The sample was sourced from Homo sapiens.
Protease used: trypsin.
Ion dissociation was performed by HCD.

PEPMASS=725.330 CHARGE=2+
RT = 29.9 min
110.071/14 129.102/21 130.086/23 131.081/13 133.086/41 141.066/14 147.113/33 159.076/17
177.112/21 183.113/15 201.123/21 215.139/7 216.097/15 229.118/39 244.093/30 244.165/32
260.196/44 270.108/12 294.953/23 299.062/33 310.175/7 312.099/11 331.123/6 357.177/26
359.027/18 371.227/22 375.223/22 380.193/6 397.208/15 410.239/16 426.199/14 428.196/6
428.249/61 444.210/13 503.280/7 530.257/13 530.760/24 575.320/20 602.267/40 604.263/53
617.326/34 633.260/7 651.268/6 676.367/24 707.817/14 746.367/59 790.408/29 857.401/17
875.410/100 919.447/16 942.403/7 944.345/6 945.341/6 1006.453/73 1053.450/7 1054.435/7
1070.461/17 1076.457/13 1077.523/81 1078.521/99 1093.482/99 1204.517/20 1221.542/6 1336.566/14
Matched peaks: y1 +K at 147.11; y2 +L at 260.20; y3 +D at 375.22; y4 +Q at 503.28; y5 +N at 617.33; y6 +E at 746.37; y7 +E at 875.41; y8 +M at 1006.45; y9 +S at 1093.48; y10 +Q at 1221.54; y11 +D at 1336.57; b2 +LD at 229.12; b3 +Q at 357.18; b4 +S at 444.21; y1-H2O at 129.10; y1-NH3 at 130.09; y7-H2O at 857.40; y9-NH3 at 1076.46; y10-NH3 at 1204.52; y10-H2O²⁺ at 602.27; b4-H2O at 426.20; a2 at 201.12; int QS at 216.10; int DQ at 244.09; int DQS at 331.12
Candidate: LDQSMEENQDLK 99%
Share of listed intensity explained: 48%
Backbone bonds with an ion: 11 of 11
Taxon: Homo sapiens